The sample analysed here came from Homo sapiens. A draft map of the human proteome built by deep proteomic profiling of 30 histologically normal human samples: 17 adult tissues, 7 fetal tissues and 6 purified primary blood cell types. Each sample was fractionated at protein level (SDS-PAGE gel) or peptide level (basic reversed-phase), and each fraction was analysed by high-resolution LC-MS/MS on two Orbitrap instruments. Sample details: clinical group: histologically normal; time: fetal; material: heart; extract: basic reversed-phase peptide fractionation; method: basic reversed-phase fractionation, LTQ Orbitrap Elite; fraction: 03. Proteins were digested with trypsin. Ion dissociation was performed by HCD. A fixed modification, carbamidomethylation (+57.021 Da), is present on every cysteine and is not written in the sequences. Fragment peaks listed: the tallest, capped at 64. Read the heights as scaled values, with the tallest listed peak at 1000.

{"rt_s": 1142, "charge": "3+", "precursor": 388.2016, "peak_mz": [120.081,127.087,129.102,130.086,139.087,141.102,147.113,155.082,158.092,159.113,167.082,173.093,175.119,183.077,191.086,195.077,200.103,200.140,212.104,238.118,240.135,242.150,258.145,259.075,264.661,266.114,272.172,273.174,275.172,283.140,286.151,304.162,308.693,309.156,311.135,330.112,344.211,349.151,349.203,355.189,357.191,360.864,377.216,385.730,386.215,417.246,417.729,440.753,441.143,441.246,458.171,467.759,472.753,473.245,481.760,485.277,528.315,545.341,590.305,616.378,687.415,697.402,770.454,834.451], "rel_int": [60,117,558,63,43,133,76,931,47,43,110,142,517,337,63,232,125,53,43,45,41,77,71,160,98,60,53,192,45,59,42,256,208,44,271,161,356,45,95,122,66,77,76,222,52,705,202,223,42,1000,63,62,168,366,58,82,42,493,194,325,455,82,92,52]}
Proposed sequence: EAQM[+15.9949]AAKLER
Probability: 99%
Competing matches: -
Monoisotopic mass: 1161.5812 Da | Share of listed intensity explained: 52% | Bond coverage: 8 of 9 | Protein: Stathmin (STMN1, P16949) | Species: Homo sapiens | Precursor neutral mass: 1161.583 Da | Order not fixed by the main ion series: E1-A2
Explained peaks:
158.092	y1-NH3
173.093	a2
175.119	y1
183.077	b2-H2O
200.103	int(AQ)
200.140	int(AK)
264.661	y4-NH3(2+)
273.174	y4(2+)
286.151	y2-H2O
304.162	y2
308.693	y5(2+)
311.135	b3-H2O
344.211	y6(2+)
385.730	y7-CH4SO(2+)
417.246	y3
417.729	y7(2+)
458.171	b4-H2O
472.753	y8-H2O(2+)
473.245	y8-NH3(2+)
481.760	y8(2+)
528.315	y4-NH3
545.341	y4
616.378	y5
687.415	y6
770.454	y7-CH4SO
834.451	y7